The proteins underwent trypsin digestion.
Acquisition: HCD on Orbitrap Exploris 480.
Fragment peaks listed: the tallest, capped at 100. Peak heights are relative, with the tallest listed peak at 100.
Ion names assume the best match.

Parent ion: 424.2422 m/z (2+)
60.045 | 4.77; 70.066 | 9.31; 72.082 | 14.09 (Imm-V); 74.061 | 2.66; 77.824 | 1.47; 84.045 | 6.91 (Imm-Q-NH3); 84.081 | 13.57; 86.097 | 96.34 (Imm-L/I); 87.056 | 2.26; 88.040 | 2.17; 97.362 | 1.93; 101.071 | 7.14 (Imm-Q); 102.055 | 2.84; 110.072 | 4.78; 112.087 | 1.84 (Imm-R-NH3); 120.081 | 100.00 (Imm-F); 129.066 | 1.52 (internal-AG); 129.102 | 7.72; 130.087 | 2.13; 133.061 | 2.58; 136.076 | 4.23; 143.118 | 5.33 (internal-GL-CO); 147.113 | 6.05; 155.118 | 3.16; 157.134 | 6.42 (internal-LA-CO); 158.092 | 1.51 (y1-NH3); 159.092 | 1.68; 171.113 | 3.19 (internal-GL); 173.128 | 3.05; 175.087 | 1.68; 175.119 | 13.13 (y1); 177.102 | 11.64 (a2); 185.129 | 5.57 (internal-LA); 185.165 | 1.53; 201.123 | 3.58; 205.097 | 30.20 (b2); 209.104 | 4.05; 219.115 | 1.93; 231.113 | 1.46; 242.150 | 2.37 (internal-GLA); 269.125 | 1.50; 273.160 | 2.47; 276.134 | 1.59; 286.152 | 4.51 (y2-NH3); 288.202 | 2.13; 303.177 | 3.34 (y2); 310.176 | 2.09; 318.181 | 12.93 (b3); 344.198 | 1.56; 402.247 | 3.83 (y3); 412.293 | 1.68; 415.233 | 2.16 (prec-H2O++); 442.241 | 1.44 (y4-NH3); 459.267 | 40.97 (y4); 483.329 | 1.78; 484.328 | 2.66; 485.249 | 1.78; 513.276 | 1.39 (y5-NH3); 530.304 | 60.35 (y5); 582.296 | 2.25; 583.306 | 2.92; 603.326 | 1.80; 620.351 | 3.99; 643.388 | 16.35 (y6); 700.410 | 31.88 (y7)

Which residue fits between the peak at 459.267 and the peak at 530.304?
The separation is 71.037, consistent with alanine (A) at residue mass 71.037.

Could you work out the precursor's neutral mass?
First m/z − 1.00728, then × 2: 846.470 Da.

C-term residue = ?
That is arginine (R).

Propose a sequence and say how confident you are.
- FGLAGVQR (near certain)

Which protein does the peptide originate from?
PD-(D/E)XK motif protein (Pden_2089, A1B3T7), residues 249 to 256.